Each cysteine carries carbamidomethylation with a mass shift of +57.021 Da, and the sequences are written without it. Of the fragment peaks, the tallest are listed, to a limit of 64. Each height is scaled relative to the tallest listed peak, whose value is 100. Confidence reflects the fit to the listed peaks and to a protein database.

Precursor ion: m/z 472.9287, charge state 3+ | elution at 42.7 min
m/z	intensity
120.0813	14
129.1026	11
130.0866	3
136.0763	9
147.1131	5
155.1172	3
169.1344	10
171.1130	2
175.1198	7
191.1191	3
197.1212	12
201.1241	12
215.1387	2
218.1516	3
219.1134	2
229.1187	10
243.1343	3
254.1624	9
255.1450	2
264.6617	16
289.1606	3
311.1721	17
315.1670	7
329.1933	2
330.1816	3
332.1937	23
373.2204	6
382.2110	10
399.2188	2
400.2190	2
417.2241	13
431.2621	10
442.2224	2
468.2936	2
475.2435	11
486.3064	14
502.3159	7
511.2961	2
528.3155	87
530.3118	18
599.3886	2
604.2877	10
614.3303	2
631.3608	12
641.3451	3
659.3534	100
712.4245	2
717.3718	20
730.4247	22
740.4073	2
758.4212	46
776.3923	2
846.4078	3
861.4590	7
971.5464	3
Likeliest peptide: RPYLEVMPVNAK, probability 99%
Theoretical neutral mass: 1415.7595 Da
Precursor mass error: +3.4 ppm
Share of listed intensity explained: 76%
Bond coverage: 10 of 11
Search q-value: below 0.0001
Protein match: Probable branched-chain-amino-acid aminotransferase (BruAb2_0559, Q578F8)
Taxon: Brucella abortus
Observed mass: 1415.764 Da
Order not shown by the fragments: R1-P2
Fragment ions: 129.1026 y1-H2O+; 130.0866 y1-NH3+; 136.0763 imm. Y; 147.1131 y1+; 201.1241 y2-NH3+; 215.1387 LE-CO internal; 218.1516 y2+; 229.1187 EV internal; 243.1343 LE internal; 254.1624 b2+; 264.6617 y5++; 311.1721 PVN internal; 315.1670 y3-NH3+; 330.1816 b5++; 332.1937 y3+; 382.2110 PVNA internal; 399.2188 b3-H2O+; 417.2241 b3+; 431.2621 y4+; 502.3159 a4+; 528.3155 y5+; 530.3118 b4+; 631.3608 a5+; 641.3451 b5-H2O+; 659.3534 b5+; 730.4247 a6+; 740.4073 b6-H2O+; 758.4212 b6+

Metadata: Taxonomy: Brucella abortus. Sample conditions: strain: 104-M; material: cells. Digestion protease: trypsin. Measured on Q Exactive.